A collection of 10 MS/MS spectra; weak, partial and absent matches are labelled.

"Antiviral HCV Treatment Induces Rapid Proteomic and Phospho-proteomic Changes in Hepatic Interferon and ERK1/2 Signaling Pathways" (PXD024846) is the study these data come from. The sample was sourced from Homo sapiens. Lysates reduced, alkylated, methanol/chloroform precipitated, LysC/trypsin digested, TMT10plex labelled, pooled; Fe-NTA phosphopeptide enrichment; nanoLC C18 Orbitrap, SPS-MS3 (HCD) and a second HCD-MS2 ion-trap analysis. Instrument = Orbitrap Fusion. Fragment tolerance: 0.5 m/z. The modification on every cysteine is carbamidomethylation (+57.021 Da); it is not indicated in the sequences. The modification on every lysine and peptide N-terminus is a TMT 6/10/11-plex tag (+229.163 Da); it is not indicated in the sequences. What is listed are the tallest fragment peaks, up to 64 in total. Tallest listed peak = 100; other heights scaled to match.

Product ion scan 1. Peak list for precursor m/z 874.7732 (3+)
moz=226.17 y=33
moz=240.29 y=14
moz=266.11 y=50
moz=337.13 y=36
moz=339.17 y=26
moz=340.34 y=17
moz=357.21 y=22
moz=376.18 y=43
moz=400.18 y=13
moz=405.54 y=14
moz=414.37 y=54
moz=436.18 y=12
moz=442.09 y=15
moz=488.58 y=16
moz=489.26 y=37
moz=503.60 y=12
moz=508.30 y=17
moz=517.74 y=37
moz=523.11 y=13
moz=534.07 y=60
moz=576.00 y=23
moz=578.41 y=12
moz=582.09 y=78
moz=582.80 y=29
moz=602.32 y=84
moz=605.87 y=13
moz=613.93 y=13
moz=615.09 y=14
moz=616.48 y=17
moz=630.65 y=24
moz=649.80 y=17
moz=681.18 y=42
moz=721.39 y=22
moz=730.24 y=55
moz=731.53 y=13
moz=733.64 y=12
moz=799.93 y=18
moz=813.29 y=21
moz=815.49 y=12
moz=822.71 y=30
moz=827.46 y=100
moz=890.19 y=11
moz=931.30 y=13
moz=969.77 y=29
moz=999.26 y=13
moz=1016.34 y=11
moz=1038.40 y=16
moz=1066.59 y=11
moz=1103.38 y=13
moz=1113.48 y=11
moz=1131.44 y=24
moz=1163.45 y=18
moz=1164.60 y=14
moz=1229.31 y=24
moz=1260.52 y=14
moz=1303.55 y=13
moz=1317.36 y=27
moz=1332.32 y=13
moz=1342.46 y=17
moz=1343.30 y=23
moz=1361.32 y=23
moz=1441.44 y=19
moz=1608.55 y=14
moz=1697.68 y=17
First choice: RESESES[Phospho]DETPPAAPQLIK (prob. 0.40) or RES[Phospho]ESESDETPPAAPQLIK (prob. 0.30) or RESES[Phospho]ESDETPPAAPQLIK (prob. 0.25)
The peaks do not settle the modification site.
Source protein: H/ACA ribonucleoprotein complex subunit DKC1 (DKC1, O60832)
Ion assignments under the best match: 827.46 is y5 | 602.32 is y3 | 582.09 is y9++ | 534.07 is y8++ | 414.37 is y5++ | 376.18 is y1 | 681.18 is b10-H3PO4++ | 489.26 is y2 | 630.65 is b9-H3PO4++ | 1229.31 is b8 | 1131.44 is b8-H3PO4 | 721.39 is b10-H2O++ | 1441.44 is b10-H2O | 1697.68 is b14-H3PO4 | 1260.52 is b9-H3PO4 | 615.09 is b8++ | 1066.59 is y8 | 1016.34 is b7-H3PO4

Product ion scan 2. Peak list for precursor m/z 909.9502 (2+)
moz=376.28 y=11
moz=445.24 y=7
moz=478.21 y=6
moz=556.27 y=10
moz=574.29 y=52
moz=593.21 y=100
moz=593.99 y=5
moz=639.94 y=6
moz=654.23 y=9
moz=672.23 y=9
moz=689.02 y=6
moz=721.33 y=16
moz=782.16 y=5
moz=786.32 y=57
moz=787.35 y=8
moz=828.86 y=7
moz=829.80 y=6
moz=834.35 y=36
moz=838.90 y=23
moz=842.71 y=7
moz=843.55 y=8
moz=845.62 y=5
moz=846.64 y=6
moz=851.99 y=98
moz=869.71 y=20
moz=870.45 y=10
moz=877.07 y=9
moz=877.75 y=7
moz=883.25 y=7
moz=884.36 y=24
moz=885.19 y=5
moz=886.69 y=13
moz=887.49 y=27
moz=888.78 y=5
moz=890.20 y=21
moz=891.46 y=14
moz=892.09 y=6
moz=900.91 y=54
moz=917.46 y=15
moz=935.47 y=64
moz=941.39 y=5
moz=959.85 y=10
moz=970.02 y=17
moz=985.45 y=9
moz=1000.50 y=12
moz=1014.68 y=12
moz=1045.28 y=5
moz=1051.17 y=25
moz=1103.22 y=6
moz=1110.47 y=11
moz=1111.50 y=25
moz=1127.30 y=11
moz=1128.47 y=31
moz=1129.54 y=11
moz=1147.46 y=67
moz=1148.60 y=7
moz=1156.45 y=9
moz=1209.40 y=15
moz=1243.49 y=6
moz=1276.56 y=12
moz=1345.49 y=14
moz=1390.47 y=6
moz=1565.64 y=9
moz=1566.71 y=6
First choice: TFDQLTPDES[Phospho]K (prob. 0.99)
Source protein: Reticulocalbin-1 (RCN1, Q15293)
Ion assignments: 593.21 is b3 | 1147.46 is b8 | 935.47 is b6 | 786.32 is y5-H3PO4 | 900.91 is p-H2O++ | 574.29 is y3-H3PO4 | 834.35 is b5 | 1128.47 is y8-H3PO4 | 887.49 is y6-H3PO4 | 884.36 is y5 | 721.33 is b4 | 917.46 is b6-H2O | 1209.40 is y8-NH3 | 1345.49 is b10-H3PO4 | 1000.50 is y7-H3PO4 | 1276.56 is b9 | 376.28 is y1 | 654.23 is y3-H2O | 672.23 is y3 | 985.45 is y6 | 445.24 is y2-H3PO4 | 1148.60 is b8 13C | 478.21 is b2 | 1243.49 is y9-H3PO4 | 885.19 is y5 13C

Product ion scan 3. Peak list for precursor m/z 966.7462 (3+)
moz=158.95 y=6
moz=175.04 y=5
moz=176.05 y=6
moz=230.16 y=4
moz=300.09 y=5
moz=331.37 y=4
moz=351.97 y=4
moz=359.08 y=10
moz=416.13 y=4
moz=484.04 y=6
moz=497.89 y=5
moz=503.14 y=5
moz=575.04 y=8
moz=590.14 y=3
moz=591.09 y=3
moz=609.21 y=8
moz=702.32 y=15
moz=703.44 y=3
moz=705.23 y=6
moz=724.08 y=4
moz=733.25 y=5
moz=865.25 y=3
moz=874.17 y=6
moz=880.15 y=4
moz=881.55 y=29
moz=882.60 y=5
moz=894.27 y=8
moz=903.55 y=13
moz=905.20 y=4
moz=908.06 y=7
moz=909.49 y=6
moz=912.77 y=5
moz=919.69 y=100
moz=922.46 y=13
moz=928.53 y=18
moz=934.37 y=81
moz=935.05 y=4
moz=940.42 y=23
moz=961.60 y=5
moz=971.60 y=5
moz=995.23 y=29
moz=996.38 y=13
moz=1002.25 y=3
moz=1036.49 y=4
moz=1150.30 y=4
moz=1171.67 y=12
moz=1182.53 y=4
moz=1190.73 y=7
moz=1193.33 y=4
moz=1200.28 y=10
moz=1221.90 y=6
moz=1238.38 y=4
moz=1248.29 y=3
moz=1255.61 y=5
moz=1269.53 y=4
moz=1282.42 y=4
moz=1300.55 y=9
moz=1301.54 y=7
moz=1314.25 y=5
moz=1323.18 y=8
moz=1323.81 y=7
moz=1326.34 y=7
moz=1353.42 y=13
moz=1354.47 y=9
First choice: EGSTEFDWGDETSRDSEASS[Phospho]VAAR (prob. 0.30) or EGSTEFDWGDETSRDS[Phospho]EASSVAAR (prob. 0.30) or EGSTEFDWGDETS[Phospho]RDSEASSVAAR (prob. 0.20) or EGSTEFDWGDETSRDSEAS[Phospho]SVAAR (prob. 0.15)
The peaks do not settle the modification site.
Source protein: Protein capicua homolog (CIC, Q96RK0)
Ion assignments under the best match: 934.37 is p-H3PO4+++ | 995.23 is b7 | 996.38 is b7 13C | 1353.42 is b10 | 903.55 is y17-H3PO4++ | 359.08 is b1 | 1354.47 is b10 13C | 609.21 is y12-H3PO4++ | 733.25 is b5 | 300.09 is y3-NH3 | 503.14 is b3 | 175.04 is y1 | 971.60 is b15++ | 1238.38 is b9 | 880.15 is b6

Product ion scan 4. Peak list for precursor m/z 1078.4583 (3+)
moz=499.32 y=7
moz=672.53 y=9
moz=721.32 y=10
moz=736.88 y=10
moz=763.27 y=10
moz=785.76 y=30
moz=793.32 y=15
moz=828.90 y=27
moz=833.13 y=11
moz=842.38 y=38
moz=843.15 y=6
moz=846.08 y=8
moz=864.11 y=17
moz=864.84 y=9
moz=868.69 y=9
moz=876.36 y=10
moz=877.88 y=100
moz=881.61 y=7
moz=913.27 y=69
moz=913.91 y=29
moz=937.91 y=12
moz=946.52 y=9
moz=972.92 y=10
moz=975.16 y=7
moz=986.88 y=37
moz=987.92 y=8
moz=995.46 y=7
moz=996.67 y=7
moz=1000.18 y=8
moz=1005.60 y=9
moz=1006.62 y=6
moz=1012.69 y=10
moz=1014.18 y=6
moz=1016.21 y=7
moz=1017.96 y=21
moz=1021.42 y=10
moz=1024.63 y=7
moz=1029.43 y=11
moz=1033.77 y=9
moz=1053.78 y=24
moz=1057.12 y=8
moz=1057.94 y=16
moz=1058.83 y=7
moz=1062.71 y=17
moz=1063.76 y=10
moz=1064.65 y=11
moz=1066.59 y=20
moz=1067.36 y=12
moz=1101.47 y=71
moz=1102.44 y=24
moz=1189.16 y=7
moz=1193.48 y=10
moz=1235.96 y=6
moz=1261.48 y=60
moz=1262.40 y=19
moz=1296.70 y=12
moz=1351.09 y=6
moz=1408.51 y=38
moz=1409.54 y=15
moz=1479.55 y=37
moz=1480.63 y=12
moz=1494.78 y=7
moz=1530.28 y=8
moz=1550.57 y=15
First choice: AM[Oxidation]DNHSDS[Phospho]EEELAAFCPQLDDSTVAR (prob. 0.50) or AM[Oxidation]DNHS[Phospho]DSEEELAAFCPQLDDSTVAR (prob. 0.50)
The peaks do not settle the modification site.
Source protein: Reticulophagy regulator 3 (RETREG3, Q86VR2)
Ion assignments under the best match: 877.88 is b13++ | 1101.47 is y10 | 913.27 is b14++ | 1261.48 is y11 | 842.38 is b12++ | 1408.51 is y12 | 1479.55 is y13 | 986.88 is b15++ | 785.76 is b11++ | 828.90 is b13-H3PO4++ | 1102.44 is y10 13C | 1017.96 is b16-H3PO4++ | 1066.59 is b17-H3PO4++ or b16++ | 1262.40 is y11 13C | 1057.94 is b16-H2O++ | 793.32 is b12-H3PO4++ | 1409.54 is y12 13C | 1550.57 is y14 | 937.91 is b15-H3PO4++ | 1480.63 is y13 13C | 721.32 is b10++ | 876.36 is y8 | 736.88 is b11-H3PO4++ | 763.27 is y7 | 868.69 is b13-H2O++ | 1530.28 is b25++ | 1016.21 is b7 | 1494.78 is b24++ | 1235.96 is b19++ | 1351.09 is b21++

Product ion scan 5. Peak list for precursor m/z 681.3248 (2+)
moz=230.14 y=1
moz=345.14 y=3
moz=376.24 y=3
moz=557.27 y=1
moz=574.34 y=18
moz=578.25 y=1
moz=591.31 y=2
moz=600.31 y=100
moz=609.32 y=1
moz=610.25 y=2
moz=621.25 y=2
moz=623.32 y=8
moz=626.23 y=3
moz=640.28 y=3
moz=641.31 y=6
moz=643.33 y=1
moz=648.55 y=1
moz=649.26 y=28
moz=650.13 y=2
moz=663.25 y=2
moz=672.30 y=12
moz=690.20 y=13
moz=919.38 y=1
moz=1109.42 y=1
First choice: none found

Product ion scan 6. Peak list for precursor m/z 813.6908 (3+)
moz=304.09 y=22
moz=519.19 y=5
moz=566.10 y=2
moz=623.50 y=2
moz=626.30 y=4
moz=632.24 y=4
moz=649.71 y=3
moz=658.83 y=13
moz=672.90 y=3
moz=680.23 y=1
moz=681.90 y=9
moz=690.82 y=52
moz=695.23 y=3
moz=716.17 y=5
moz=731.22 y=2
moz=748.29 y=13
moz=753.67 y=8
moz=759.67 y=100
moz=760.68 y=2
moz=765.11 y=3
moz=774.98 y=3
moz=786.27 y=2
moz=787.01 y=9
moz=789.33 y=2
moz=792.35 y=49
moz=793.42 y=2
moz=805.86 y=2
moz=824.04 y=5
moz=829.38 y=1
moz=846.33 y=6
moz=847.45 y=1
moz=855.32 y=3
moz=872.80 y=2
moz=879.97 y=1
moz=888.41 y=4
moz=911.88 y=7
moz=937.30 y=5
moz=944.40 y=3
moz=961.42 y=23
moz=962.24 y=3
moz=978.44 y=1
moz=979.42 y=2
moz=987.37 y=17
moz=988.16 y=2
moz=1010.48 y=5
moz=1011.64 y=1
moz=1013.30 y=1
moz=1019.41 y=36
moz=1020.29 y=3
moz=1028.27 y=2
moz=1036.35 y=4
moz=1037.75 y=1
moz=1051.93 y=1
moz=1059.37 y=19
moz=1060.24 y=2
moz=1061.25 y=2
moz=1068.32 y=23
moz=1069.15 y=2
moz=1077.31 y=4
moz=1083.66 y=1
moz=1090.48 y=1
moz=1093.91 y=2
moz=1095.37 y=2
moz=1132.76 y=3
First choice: YGS[Phospho]IVDDERLSAEEM[Oxidation]DER (prob. 0.99)
Source protein: Ras GTPase-activating-like protein IQGAP2 (IQGAP2, Q13576)
Ion assignments: 759.67 is b12-H3PO4++ | 690.82 is y11++ | 1019.41 is b16-H3PO4++ | 1068.32 is b16++ | 961.42 is b7-H3PO4 | 304.09 is y2 | 1059.37 is b7 | 748.29 is y12++ | 681.90 is y11-H2O++ | 911.88 is y15++ | 937.30 is b14++ | 824.04 is b13-H3PO4++ | 519.19 is b3-H3PO4 | 632.24 is b4-H3PO4 | 626.30 is y10++ | 888.41 is b14-H3PO4++ | 944.40 is b6 | 672.90 is b9++ | 695.23 is y5 | 855.32 is y14++ | 566.10 is y4 | 872.80 is b13++ | 805.86 is y13++ | 1060.24 is b7 13C

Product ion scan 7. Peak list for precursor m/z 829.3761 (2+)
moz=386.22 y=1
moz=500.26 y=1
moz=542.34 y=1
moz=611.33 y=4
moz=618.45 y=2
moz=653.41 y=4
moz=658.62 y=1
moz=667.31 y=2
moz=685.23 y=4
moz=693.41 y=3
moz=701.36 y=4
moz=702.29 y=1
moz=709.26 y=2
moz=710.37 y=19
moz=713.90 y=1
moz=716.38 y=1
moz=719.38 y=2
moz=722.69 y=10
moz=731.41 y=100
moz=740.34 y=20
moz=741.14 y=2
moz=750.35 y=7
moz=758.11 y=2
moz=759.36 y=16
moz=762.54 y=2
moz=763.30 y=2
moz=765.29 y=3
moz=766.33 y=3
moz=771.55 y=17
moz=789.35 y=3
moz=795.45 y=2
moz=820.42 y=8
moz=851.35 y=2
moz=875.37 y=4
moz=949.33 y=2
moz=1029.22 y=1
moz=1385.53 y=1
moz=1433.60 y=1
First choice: no peptide assigned

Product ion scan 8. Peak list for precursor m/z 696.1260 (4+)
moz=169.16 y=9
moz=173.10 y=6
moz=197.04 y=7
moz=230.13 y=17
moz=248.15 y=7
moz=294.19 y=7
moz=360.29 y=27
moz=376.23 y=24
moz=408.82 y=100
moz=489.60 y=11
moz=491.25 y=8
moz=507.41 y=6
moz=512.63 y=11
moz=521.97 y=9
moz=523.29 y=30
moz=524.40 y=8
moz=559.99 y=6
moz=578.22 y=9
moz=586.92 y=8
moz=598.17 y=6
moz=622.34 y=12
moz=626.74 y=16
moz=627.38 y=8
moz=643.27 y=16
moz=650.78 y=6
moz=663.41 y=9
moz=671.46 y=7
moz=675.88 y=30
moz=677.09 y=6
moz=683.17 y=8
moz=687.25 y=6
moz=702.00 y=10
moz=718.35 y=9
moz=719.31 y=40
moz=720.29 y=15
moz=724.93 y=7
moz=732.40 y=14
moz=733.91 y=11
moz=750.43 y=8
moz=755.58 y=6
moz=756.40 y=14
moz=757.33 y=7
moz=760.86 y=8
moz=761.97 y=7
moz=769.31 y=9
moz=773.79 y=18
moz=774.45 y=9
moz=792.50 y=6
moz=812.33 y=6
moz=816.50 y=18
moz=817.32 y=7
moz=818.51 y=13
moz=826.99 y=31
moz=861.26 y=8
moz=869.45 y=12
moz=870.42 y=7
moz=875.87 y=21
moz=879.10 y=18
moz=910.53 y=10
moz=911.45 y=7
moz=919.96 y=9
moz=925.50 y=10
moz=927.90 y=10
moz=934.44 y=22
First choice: VS[Phospho]LERLDLDLTADSQPPVFK (prob. 0.98)
Source protein: Transcription intermediary factor 1-beta (TRIM28, Q13263)
Ion assignments: 408.82 is y5++ | 719.31 is y4 | 826.99 is b13-H3PO4++ | 675.88 is b9++ | 523.29 is y2 | 360.29 is y4++ | 376.23 is y1 | 934.44 is b15-H3PO4++ | 875.87 is b13++ | 816.50 is y5 | 879.10 is y14-H2O++ | 773.79 is y12++ or b11-H2O++ | 626.74 is b9-H3PO4++ | 732.40 is b10++ | 818.51 is b12++ or y19+++ | 622.34 is y3 | 733.91 is b11-H3PO4++ | 910.53 is b14-H2O++ | 769.31 is b12-H3PO4++ | 524.40 is y2 13C | 817.32 is y5 13C | 650.78 is y10-H2O++

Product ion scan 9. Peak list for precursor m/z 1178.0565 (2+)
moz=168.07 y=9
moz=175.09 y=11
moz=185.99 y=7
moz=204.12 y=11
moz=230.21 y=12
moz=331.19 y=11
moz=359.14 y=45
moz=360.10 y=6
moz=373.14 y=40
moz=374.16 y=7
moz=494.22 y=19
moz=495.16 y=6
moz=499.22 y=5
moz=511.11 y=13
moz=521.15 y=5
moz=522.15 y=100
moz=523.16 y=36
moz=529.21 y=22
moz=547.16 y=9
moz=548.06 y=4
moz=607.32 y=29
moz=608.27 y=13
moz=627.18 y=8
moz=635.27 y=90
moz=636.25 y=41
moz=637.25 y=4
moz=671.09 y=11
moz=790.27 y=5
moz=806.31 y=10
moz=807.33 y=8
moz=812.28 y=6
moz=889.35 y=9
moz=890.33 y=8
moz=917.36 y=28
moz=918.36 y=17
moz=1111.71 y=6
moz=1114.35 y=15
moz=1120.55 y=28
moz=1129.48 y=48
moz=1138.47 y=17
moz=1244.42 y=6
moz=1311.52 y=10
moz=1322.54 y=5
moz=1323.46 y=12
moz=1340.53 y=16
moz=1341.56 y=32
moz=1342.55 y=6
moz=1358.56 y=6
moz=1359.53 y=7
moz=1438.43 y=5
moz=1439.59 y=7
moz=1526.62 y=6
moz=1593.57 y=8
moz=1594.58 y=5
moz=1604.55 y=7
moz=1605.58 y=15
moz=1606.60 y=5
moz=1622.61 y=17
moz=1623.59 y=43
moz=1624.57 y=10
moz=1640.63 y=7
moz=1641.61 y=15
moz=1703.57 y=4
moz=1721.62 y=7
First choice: EYIPGQPPLSQSSDSS[Phospho]PTR (prob. 0.85) or EYIPGQPPLSQSSDS[Phospho]SPTR (prob. 0.10)
The peaks do not settle the modification site.
Source protein: Bifunctional glutamate/proline--tRNA ligase (EPRS1, P07814)
Ion assignments under the best match: 522.15 is b2 | 635.27 is b3 | 1129.48 is p-H3PO4++ | 359.14 is b1 | 1623.59 is y15 | 636.25 is b3 13C | 373.14 is y3 | 523.16 is b2 13C | 1341.56 is y12 | 607.32 is a3 | 917.36 is b6 or y17++ | 529.21 is y5-H3PO4 | 494.22 is a2 | 1622.61 is y16-H3PO4 | 1340.53 is y13-H3PO4 | 1605.58 is y15-H2O | 1114.35 is y10-NH3 | 1323.46 is y12-H2O | 671.09 is y12++ or y13-H3PO4++ | 331.19 is a1 | 175.09 is y1 | 1624.57 is y15 13C | 1311.52 is b10 | 889.35 is a6 | 627.18 is y5 | 374.16 is y3 13C | 1439.59 is b11 | 360.10 is b1 13C | 1342.55 is y12 13C | 1526.62 is b12 | 1244.42 is y11 | 1111.71 is b8 | 1438.43 is y13 | 1703.57 is y16-NH3

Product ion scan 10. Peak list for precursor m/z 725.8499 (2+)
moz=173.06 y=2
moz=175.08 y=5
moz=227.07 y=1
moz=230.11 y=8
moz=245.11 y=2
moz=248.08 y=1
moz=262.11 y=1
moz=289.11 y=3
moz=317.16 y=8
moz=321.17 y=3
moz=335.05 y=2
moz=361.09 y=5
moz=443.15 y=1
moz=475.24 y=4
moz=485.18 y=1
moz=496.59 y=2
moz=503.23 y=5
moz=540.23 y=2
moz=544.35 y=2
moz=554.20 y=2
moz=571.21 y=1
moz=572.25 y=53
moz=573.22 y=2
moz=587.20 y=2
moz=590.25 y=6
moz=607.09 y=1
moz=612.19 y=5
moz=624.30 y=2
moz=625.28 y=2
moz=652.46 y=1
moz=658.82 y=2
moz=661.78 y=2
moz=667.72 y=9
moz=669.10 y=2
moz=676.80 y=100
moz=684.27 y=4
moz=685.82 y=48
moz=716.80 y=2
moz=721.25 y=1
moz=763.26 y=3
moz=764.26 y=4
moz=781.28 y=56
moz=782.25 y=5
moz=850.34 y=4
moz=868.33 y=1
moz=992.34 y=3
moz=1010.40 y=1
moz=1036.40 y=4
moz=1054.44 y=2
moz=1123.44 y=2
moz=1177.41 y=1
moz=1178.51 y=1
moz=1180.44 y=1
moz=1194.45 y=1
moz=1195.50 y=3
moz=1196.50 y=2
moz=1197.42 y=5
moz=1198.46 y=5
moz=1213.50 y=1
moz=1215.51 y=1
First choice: SWS[Phospho]PPPEVSR (prob. 0.98)
Source protein: Acetyl-coenzyme A synthetase, cytoplasmic (ACSS2, Q9NR19)
Ion assignments: 676.80 is p-H3PO4++ | 781.28 is y7 | 572.25 is b3-H3PO4 | 317.16 is b1 | 361.09 is y3 | 782.25 is y7 13C | 175.08 is y1 | 503.23 is b2 | 1036.40 is y9-H3PO4 | 684.27 is y6 | 764.26 is y7-NH3 | 850.34 is y8-H3PO4 | 475.24 is a2 | 763.26 is y7-H2O | 289.11 is a1 | 992.34 is b7-H3PO4 | 573.22 is b3-H3PO4 13C | 587.20 is y5 | 1178.51 is b9-H3PO4 | 262.11 is y2